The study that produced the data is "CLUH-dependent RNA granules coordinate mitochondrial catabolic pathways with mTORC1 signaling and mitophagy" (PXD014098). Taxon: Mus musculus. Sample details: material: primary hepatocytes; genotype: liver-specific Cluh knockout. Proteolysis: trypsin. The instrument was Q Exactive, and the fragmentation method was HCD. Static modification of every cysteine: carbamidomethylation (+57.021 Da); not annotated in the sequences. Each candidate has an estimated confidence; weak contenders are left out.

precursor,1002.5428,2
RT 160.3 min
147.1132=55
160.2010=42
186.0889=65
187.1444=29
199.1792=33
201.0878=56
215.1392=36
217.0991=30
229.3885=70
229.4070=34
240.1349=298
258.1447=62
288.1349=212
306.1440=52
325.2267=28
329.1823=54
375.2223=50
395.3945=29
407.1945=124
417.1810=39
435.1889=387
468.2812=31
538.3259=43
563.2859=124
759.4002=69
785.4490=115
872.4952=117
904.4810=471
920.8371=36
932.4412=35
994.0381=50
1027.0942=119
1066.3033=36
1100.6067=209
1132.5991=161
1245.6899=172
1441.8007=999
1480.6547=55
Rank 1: FSAEKPVIEVPSMTILDK - 90%
Modifications: none | Molecular formula: C91H150N20O28S | Bond coverage: 8 of 17 | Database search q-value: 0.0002 | Observed mass: 2003.071 Da | Residues whose order the peaks leave open: F1-A3, P6-V7, E9-V10, P11-I15, L16-D17
Marked peaks:
| m/z | ion |
|---|---|
| 147.1132 | y1 |
| 187.1444 | int. TI-CO |
| 201.0878 | int. AE |
| 215.1392 | int. TI |
| 217.0991 | b2-H2O |
| 240.1349 | int. EK-H2O |
| 258.1447 | int. EK |
| 288.1349 | b3-H2O |
| 306.1440 | b3 |
| 325.2267 | int. KPV |
| 329.1823 | int. AEK |
| 375.2223 | y3 |
| 407.1945 | a4 |
| 417.1810 | b4-H2O |
| 435.1889 | b4 |
| 538.3259 | int. PVIEV |
| 563.2859 | b5 |
| 759.4002 | b7 |
| 785.4490 | y14++ |
| 872.4952 | b8 |
| 904.4810 | y8 |
| 994.0381 | precursor-NH3++ |
| 1100.6067 | b10 |
| 1132.5991 | y10 |
| 1245.6899 | y11 |
| 1441.8007 | y13 |